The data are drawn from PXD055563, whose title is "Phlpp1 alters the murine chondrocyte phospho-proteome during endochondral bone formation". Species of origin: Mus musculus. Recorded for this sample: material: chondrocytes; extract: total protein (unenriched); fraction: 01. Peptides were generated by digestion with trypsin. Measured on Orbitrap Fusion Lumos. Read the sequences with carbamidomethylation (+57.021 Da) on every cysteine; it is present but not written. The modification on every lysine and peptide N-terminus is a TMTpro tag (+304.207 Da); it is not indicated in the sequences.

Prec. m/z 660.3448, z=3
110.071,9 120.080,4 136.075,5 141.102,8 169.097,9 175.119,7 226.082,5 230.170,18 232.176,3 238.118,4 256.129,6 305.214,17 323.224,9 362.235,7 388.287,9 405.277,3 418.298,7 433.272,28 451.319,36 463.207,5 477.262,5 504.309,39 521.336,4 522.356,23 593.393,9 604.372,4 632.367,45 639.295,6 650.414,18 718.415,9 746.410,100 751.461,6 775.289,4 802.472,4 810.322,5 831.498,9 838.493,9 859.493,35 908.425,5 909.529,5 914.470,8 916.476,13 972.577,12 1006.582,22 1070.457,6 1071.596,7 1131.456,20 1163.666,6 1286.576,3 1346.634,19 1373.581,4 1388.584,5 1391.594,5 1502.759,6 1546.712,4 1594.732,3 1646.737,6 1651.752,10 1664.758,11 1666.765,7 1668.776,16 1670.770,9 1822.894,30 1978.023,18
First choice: GDTGSADIQDLEK + a sodium ion in place of a proton (+21.982 Da) (site open)
Est. probability: 35%
Lower-ranked matches: another sequence or form (prob. 65%)
Precursor neutral mass: 1978.013 Da
Ion assignments: whole tag = 305.214, b1 = 362.235, y1 = 451.319, b2 = 477.262, b7 = 908.425, y6 = 1071.596, b10 = 1286.576, y11 = 1502.759